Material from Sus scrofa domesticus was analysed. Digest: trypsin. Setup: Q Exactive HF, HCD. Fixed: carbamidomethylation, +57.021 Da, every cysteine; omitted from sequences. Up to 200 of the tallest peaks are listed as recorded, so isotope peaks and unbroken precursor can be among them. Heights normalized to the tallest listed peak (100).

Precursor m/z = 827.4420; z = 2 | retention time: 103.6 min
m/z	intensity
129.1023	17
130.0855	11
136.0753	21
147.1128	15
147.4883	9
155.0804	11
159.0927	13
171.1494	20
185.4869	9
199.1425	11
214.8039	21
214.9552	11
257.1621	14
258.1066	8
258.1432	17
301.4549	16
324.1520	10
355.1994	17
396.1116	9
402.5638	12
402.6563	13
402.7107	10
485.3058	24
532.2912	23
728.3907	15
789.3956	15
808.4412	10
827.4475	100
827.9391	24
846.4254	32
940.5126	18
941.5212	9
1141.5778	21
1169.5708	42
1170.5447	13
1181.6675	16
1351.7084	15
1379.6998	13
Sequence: RFLDWAGPPEPLQK
Posterior probability: 90%
Competing matches: none in contention
Mods: none | Calculated monoisotopic mass: 1652.8675 Da | Precursor mass error: +1.2 ppm | Explained intensity: 43% | Backbone bonds with an ion: 6 of 13 | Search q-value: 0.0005 | Order not shown by the fragments: R1-D4, W5-A6, P8-E10, P11-L12
Matched peaks:
  147.1128 y1
  485.3058 y4
  808.4412 y7
  532.2912 b4
  789.3956 b6
  846.4254 b7
  1169.5708 b10
  1379.6998 b12
  129.1023 y1-H2O
  130.0855 y1-NH3
  257.1621 y2-H2O
  258.1432 y2-NH3
  1141.5778 a10
  1351.7084 a12
  324.1520 int PPE
  159.0927 immonium W